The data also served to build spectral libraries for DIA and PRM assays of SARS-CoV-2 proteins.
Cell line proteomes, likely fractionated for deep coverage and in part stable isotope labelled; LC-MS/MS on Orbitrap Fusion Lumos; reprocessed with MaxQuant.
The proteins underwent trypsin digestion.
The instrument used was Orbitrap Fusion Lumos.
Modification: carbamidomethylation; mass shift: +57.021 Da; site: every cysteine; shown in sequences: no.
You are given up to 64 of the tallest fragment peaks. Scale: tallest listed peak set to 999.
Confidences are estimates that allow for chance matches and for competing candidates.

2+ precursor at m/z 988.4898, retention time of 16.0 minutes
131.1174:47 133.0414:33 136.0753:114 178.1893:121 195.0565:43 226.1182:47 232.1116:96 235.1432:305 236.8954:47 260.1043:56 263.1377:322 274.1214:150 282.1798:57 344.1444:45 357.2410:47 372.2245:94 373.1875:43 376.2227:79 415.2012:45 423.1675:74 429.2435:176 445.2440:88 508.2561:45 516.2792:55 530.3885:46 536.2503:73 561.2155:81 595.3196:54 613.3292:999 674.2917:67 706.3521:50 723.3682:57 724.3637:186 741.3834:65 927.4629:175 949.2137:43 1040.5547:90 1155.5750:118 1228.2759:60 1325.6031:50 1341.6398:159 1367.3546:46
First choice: YVLCVWDIWQPSGPQK
Estimated confidence: almost certain
PTMs: only the fixed ones
Formula: C93H134N22O24S
Calculated mass: 1974.9662 Da
Error: -0.6 ppm
Bonds covered: 12 of 15
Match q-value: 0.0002
Neutral mass: 1974.965 Da
Fragment annotation: 613.3292 is y6+; 263.1377 is b2+; 235.1432 is a2+; 724.3637 is y7-NH3+; 429.2435 is y4+; 927.4629 is y8+; 1341.6398 is y11+; 274.1214 is int LC; 1155.5750 is y10+; 136.0753 is immonium Y; 232.1116 is int CV-CO; 372.2245 is y3+; 1040.5547 is y9+; 376.2227 is b3+; 536.2503 is b4+; 741.3834 is y7+; 723.3682 is y7-H2O+; 260.1043 is int CV; 516.2792 is y5+; 595.3196 is y6-H2O+; 226.1182 is int QP; 508.2561 is a4+; 373.1875 is int VLC; 133.0414 is immonium C(cam)